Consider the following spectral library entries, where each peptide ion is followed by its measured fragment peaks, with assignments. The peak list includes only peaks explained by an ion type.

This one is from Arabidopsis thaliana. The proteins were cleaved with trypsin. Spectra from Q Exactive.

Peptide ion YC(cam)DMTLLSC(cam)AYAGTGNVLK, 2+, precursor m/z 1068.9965
129.103=10% <y1-H2O>
130.087=9% <y1-NH3>
136.076=40% <Imm-Y>
147.113=9% <y1>
260.196=10% <y2>
276.066=28% <int C(cam)D>
324.103=23% <b2>
348.122=25% <int DMT>
407.106=12% <int C(cam)DM>
439.131=73% <b3>
530.336=20% <y5>
631.380=9% <y6>
653.215=12% <b5-H2O>
688.405=44% <y7>
759.441=38% <y8>
766.295=11% <b6-H2O>
784.299=12% <b6>
922.504=30% <y9>
993.540=19% <y10>
1153.573=34% <y11>
1240.605=100% <y12>
1353.688=53% <y13>
1466.771=27% <y14>
1813.881=7% <y17>
Probability correct: 99%

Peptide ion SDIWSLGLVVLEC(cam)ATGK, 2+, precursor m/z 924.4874
159.093=68% <Imm-W>
201.125=12% <int SL>
300.171=14% <int IW>
305.185=15% <y3>
316.150=21% <b3>
502.234=19% <b4>
536.255=25% <y5>
571.260=17% <b5-H2O>
665.296=22% <y6>
759.379=13% <b7>
778.370=51% <y7>
872.452=15% <b8>
877.449=62% <y8>
976.513=72% <y9>
1089.597=17% <y10>
1146.628=100% <y11>
1259.697=20% <y12>
1346.749=38% <y13>
1532.808=15% <y14>
Probability correct: 99%